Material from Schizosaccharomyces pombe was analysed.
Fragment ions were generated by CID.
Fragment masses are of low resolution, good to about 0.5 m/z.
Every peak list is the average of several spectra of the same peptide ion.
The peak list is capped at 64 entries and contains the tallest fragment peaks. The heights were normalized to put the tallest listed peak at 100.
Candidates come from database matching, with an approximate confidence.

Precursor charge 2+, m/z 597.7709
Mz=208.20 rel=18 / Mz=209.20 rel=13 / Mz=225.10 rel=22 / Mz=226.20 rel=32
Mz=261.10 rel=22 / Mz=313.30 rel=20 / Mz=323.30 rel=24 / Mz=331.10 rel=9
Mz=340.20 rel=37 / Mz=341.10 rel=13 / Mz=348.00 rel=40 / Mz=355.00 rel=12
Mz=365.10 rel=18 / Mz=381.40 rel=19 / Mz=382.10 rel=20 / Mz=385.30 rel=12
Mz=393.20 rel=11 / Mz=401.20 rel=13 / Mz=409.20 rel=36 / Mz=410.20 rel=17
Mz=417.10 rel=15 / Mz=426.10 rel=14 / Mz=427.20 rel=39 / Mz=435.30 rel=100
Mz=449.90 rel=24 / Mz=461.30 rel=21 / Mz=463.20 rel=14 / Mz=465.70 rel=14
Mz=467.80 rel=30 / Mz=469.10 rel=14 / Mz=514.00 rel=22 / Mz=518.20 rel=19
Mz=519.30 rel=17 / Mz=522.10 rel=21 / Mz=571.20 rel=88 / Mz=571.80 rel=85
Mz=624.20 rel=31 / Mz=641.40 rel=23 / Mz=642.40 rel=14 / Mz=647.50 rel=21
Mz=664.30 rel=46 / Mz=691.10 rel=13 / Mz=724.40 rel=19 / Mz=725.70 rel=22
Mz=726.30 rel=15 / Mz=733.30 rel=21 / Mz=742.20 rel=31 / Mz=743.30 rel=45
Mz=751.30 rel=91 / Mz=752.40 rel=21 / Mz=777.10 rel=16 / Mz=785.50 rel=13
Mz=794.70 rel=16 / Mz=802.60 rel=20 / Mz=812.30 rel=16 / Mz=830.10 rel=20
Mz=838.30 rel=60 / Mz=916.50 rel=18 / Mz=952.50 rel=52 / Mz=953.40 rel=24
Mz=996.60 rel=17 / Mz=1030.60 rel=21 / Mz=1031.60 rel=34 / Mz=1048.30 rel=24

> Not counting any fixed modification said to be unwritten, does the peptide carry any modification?
No modification to report.

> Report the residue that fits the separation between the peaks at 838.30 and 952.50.
A residue mass of 114.04, that of asparagine (N), matches the observed gap of 114.20.

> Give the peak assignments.
225.10 -> b2-H2O; 261.10 -> y2; 331.10 -> y3-NH3; 340.20 -> b3-NH3; 348.00 -> y3; 417.10 -> y4-H2O; 426.10 -> b4-H2O; 427.20 -> b4-NH3; 435.30 -> y4; 518.20 -> y5-H2O; 664.30 -> y6; 733.30 -> y7-H2O; 742.20 -> b7-H2O; 751.30 -> y7; 752.40 -> y7 iso1; 838.30 -> y8; 952.50 -> y9; 953.40 -> y9 iso1; 1048.30 -> b10

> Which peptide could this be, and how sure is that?
QNNSSQTSSNK (secure, 99%)

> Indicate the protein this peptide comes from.
Uncharacterized protein C1711.08 (SPBC1711.08, Q9P782), residues 173 to 183.

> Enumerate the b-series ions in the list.
b10.